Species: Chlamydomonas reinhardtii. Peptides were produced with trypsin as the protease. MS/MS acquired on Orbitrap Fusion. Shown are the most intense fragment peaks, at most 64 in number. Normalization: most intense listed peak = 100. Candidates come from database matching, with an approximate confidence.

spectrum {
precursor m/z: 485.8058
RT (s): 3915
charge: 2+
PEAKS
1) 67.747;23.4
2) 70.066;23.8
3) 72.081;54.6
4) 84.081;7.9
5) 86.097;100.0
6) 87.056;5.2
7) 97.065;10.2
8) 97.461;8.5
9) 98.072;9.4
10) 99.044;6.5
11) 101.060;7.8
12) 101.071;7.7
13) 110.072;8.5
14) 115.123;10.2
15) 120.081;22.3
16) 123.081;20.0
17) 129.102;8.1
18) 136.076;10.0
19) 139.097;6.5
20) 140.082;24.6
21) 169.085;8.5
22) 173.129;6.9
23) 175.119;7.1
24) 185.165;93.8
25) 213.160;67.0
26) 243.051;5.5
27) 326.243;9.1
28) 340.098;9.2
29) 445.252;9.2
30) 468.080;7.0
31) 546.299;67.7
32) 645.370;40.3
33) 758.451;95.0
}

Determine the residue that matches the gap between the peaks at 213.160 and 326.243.
Here the gap is 113.083, a match for leucine or isoleucine (L/I) with its residue mass of 113.084.

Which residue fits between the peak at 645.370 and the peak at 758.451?
Peak-to-peak difference 113.081; matches leucine or isoleucine (L/I), residue mass 113.084.

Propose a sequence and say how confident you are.
1. LVLVTAAGAR, probability 0.99

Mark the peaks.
{"72.081": "immonium V", "86.097": "immonium L/I", "175.119": "y(1)+", "185.165": "a(2)+", "213.160": "b(2)+", "326.243": "b(3)+", "445.252": "y(5)+", "546.299": "y(6)+", "645.370": "y(7)+", "758.451": "y(8)+"}

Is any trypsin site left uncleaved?
There are none.